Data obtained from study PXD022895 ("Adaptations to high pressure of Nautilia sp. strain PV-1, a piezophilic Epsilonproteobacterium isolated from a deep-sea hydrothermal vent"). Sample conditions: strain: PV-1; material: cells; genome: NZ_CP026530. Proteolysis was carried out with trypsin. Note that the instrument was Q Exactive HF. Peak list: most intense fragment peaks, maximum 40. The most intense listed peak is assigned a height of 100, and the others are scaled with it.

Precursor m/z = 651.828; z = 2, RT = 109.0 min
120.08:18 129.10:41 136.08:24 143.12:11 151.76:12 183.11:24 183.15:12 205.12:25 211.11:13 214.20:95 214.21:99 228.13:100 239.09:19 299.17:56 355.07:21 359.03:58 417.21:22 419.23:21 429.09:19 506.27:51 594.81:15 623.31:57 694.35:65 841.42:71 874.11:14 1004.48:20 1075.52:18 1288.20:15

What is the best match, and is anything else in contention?
LNAYFAGFGNTK
Match confidence: 0.99

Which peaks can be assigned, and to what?
120.08 -> Imm-F, 129.10 -> y1-H2O, 136.08 -> Imm-Y, 211.11 -> b2-NH3, 228.13 -> b2, 299.17 -> b3, 419.23 -> y4, 623.31 -> y6, 694.35 -> y7, 841.42 -> y8, 1004.48 -> y9, 1075.52 -> y10

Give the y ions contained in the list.
y4, y6, y7, y8, y9 and y10.

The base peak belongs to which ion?
Peak m/z 228.13 -> b2: the first 2 residues (LN), charge 1+.